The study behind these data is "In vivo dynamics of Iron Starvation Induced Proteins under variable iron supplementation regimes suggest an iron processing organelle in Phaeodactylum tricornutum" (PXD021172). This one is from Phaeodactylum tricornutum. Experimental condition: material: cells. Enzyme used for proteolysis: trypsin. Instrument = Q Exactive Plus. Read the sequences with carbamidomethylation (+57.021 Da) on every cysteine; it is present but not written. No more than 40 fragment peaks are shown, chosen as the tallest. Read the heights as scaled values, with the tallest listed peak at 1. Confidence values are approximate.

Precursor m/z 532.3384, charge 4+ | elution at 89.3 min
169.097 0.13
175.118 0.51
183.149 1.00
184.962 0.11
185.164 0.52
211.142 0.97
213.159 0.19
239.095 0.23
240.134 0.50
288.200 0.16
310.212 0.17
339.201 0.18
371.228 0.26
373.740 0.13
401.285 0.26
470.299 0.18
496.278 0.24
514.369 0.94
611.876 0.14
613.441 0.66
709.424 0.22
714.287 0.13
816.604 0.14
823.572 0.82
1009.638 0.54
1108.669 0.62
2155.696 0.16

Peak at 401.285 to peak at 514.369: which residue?
For a gap of 113.084, the match is leucine or isoleucine (L/I), with residue mass 113.084.

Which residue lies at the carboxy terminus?
That is arginine (R).

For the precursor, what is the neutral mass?
Evaluating 4 × (m/z − 1.00728) gives 2125.324 Da.

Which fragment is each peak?
175.118 → y1 +R
288.200 → y2 +L
401.285 → y3 +I
514.369 → y4 +L
613.441 → y5 +V
823.572 → y7 +PL
1009.638 → y9 +GE
213.159 → b2 +IV
371.228 → b4 +TG
470.299 → b5 +V
709.424 → b8 +PAA
185.164 → a2
169.097 → internal PA
183.149 → internal PI-CO
211.142 → internal PI
240.134 → internal PAA
310.212 → internal VPI
339.201 → internal VPAA
496.278 → internal PIVGE

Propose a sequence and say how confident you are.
{"IVTGVPAAVPIVGEPLVLILR": "near certain, 99%"}

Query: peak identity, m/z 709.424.
m/z 709.424 is b8: the first 8 residues (IVTGVPAA), charge 1+.

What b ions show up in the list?
b2, b4, b5 and b8.

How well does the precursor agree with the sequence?
Taking 532.3382 as the calculated m/z, the error equals +0.3 ppm.